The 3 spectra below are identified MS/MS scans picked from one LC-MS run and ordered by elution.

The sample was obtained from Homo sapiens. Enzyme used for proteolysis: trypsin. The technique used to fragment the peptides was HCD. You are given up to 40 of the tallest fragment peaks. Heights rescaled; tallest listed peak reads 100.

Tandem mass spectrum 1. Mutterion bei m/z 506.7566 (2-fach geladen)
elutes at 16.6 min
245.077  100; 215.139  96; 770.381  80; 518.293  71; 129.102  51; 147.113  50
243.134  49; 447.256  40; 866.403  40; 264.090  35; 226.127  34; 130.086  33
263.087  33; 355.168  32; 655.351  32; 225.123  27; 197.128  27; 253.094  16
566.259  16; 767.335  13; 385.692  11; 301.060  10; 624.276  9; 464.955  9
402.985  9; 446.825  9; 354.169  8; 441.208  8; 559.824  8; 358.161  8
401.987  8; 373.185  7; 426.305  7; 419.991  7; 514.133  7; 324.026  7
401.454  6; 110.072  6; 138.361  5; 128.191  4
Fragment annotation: 147.113 [y1 +K]; 447.256 [y4 +SNV]; 518.293 [y5 +A]; 655.351 [y6 +H]; 770.381 [y7 +D]; 385.692 [y7 2+]; 243.134 [b2 +LE]; 358.161 [b3 +D]; 566.259 [b5 +HA]; 767.335 [b7 +SN]; 866.403 [b8 +V]; 129.102 [y1-H2O]; 130.086 [y1-NH3]; 441.208 [y8-H2O 2+]; 225.123 [b2-H2O]; 215.139 [a2]; 245.077 [int. ED]; 253.094 [int. DH]; 110.072 [Imm-H]
Top hit: LEDHASNVK
Estimated probability: 99%
Modified residues: none
Monoisotopic mass: 1011.4985 Da
Mass error: +0.1 ppm

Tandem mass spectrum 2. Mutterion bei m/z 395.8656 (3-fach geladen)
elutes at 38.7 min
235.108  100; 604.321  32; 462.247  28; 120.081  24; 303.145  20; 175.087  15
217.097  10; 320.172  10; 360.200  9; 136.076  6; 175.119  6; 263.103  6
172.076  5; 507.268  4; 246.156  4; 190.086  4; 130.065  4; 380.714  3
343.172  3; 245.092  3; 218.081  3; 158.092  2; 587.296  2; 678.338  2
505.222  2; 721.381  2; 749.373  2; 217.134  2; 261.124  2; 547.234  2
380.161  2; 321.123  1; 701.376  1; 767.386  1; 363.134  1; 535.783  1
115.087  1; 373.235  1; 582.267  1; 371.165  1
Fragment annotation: 175.119 [y1 +R]; 246.156 [y2 +A]; 360.200 [y3 +N]; 507.268 [y4 +F]; 604.321 [y5 +P]; 380.714 [y6 2+ +R]; 462.247 [y7 2+ +Y]; 535.783 [y8 2+ +F]; 263.103 [b2 +DF]; 582.267 [b4 +YR]; 158.092 [y1-NH3]; 343.172 [y3-NH3]; 587.296 [y5-NH3]; 245.092 [b2-H2O]; 235.108 [a2]; 320.172 [int. YR]; 120.081 [Imm-F]; 136.076 [Imm-Y]
Top hit: DFYRPFNAR
Estimated probability: 99%
Modified residues: none
Monoisotopic mass: 1184.5727 Da
Mass error: +1.9 ppm

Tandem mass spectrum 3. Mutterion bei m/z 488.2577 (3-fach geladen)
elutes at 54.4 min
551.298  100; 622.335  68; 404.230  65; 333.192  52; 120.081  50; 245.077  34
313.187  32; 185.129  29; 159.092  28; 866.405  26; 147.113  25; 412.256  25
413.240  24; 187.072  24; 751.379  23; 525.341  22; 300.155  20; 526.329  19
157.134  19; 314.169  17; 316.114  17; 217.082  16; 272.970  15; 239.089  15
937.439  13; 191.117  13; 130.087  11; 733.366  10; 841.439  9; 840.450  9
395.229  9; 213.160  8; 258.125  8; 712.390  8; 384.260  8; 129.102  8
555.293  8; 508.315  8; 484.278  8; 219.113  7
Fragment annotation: 147.113 [y1 +K]; 333.192 [y2 +W]; 404.230 [y3 +A]; 551.298 [y4 +F]; 622.335 [y5 +A]; 751.379 [y6 +E]; 866.405 [y7 +D]; 937.439 [y8 +A]; 185.129 [b2 +LA]; 314.169 [b3 +Q[Deamidated]]; 413.240 [b4 +V]; 526.329 [b5 +L]; 712.390 [b7 +AD]; 129.102 [y1-H2O]; 130.087 [y1-NH3]; 733.366 [y6-H2O]; 395.229 [b4-H2O]; 508.315 [b5-H2O]; 157.134 [a2]; 187.072 [int. AD]; 191.117 [int. AF-CO]; 213.160 [int. VL]; 217.082 [int. DE-CO]; 219.113 [int. AF]; 245.077 [int. DE]; 258.125 [int. AW]; 300.155 [int. AQ[Deamidated]V]; 316.114 [int. ADE]; 120.081 [Imm-F]; 159.092 [Imm-W]
Top hit: LAQ[Deamidated]VLADEAFAWK
Estimated probability: 98%
Modified residues: deamidation on Q3
Monoisotopic mass: 1461.7504 Da
Mass error: +0.6 ppm